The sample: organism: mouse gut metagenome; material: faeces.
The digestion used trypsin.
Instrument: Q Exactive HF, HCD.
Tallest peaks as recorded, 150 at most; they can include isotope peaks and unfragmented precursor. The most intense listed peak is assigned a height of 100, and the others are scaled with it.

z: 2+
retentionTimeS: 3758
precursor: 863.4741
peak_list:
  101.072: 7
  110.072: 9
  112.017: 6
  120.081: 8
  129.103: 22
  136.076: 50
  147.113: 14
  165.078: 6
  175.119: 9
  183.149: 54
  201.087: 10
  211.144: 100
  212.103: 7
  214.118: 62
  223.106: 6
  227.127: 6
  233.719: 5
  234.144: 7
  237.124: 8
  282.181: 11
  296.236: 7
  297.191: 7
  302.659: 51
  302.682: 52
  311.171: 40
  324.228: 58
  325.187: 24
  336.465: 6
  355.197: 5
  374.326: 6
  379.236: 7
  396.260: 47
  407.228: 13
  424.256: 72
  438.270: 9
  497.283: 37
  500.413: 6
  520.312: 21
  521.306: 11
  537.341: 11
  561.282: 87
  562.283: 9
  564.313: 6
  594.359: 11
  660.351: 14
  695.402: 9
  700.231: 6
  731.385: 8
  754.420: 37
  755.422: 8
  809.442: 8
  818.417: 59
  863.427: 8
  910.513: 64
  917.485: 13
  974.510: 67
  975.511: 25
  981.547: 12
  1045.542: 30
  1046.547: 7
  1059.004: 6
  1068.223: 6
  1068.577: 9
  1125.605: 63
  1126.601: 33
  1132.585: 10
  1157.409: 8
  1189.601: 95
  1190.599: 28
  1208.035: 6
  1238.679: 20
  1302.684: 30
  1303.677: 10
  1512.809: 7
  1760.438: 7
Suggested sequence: VNPLIGSAGVSAVPM(+15.99)AAR (confidence 98%)
Mods: oxidation on M15 | Chemical formula: C74H128N22O23S | Precursor error: +5.4 ppm | Intensity explained: 77% | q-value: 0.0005 | Precursor neutral mass: 1724.934 Da | Stretches of unproven order: V1-N2, P14-A17
Marked peaks: y1+ at 175.119 | int PL-CO at 183.149 | int PL at 211.144 | int NP at 212.103 | b2+ at 214.118 | b3+ at 311.171 | int PLI at 324.228 | int NPL at 325.187 | int SAVP at 355.197 | a4+ at 396.260 | b4-NH3+ at 407.228 | b4+ at 424.256 | int NPLI at 438.270 | y5-CH4SO+ at 497.283 | b5-NH3+ at 520.312 | b5+ at 537.341 | y5+ at 561.282 | y5+ M+1 at 562.283 | b6+ at 594.359 | y6+ at 660.351 | y7+ at 731.385 | y8-CH4SO+ at 754.420 | y8-CH4SO+ M+1 at 755.422 | y8+ at 818.417 | y10-CH4SO+ at 910.513 | y9+ at 917.485 | y10+ at 974.510 | y10+ M+1 at 975.511 | y11-CH4SO+ at 981.547 | y11+ at 1045.542 | y11+ M+1 at 1046.547 | y12-CH4SO+ at 1068.577 | y13-CH4SO+ at 1125.605 | y13-CH4SO+ M+1 at 1126.601 | y12+ at 1132.585 | y13+ at 1189.601 | y13+ M+1 at 1190.599 | y14-CH4SO+ at 1238.679 | y14+ at 1302.684 | y14+ M+1 at 1303.677 | y16+ at 1512.809